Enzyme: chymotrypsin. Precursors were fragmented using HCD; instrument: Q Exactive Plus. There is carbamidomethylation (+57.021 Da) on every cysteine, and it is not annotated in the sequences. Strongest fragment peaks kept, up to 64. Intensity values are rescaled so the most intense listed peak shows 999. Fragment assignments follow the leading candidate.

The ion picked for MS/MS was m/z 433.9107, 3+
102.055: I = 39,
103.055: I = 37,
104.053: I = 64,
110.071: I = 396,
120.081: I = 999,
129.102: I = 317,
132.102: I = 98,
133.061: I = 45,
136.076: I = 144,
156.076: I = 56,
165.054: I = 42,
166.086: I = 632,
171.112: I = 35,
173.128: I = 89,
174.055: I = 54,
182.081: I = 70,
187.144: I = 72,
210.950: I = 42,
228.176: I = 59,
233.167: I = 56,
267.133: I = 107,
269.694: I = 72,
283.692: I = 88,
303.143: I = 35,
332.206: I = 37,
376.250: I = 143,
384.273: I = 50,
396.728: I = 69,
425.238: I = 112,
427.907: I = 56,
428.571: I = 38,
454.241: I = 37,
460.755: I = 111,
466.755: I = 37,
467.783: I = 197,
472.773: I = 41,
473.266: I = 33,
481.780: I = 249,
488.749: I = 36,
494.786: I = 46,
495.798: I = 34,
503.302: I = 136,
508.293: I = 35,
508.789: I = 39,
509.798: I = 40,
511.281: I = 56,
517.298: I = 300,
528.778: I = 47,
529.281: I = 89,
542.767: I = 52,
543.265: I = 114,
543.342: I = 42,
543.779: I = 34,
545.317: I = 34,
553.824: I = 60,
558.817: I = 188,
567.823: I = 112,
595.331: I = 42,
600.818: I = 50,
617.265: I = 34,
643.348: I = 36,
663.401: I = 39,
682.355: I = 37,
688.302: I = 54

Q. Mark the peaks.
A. 166.086 is y1 +F; 267.133 is y2 +T; 663.401 is b5; 332.206 is b5++; 396.728 is b6++ +E; 425.238 is b7++ +G; 481.780 is b8++ +L; 517.298 is b9++ +A; 567.823 is b10++ +T; 472.773 is b8-H2O++; 473.266 is b8-NH3++; 508.293 is b9-H2O++; 508.789 is b9-NH3++; 558.817 is b10-H2O++; 427.907 is precursor-H2O+++; 171.112 is int(GL); 102.055 is immonium E; 110.071 is immonium H; 120.081 is immonium F

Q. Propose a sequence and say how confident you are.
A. RIKQHEGLATF (0.99)